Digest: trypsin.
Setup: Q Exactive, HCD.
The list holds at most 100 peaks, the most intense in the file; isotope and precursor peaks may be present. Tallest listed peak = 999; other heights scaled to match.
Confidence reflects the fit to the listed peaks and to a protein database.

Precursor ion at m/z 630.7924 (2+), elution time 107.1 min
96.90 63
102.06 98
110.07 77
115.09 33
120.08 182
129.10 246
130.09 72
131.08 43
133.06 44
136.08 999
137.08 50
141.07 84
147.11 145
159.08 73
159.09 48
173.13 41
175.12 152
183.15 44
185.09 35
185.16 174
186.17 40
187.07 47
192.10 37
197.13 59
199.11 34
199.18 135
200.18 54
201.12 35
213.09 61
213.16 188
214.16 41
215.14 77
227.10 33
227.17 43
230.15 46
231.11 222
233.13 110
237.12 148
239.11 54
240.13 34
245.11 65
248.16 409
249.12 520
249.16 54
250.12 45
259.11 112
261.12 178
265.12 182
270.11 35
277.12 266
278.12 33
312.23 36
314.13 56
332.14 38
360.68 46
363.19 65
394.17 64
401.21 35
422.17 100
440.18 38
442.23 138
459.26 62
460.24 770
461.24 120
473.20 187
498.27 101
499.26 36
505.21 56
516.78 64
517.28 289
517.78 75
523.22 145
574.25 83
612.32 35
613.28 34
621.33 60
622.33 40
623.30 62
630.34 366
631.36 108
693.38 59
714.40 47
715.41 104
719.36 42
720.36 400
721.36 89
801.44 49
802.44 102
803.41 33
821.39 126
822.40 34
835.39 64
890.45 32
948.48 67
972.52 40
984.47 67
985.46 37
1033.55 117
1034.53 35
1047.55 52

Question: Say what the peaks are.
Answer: 147.11 [y1 +K]; 248.16 [y2 +T]; 363.19 [y3 +N[+0.9840]]; 460.24 [y4 +P]; 623.30 [y5 +Y]; 720.36 [y6 +P]; 360.68 [y6++]; 984.47 [y8 +YT]; 277.12 [b2 +EF]; 440.18 [b3 +Y]; 129.10 [y1-H2O]; 130.09 [y1-NH3]; 230.15 [y2-H2O]; 442.23 [y4-H2O]; 259.11 [b2-H2O]; 422.17 [b3-H2O]; 523.22 [b4-H2O]; 102.06 [a1]; 249.12 [a2]; 185.09 [int PN[+0.9840]-CO]; 199.11 [int TP]; 213.09 [int PN[+0.9840]]; 233.13 [int PY-CO]; 237.12 [int YT-CO]; 261.12 [int PY]; 265.12 [int YT]; 314.13 [int PN[+0.9840]T]; 473.20 [int PYPN[+0.9840]]; 574.25 [int PYPN[+0.9840]T]; 120.08 [Imm-F]; 136.08 [Imm-Y]; 137.08 [Imm-Y M+1]; 250.12 [a2 M+1]; 278.12 [b2 M+1]; 461.24 [y4 M+1]; 721.36 [y6 M+1]

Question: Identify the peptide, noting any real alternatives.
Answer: EFYTPYPN[+0.9840]TK [high]

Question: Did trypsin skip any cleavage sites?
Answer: None present.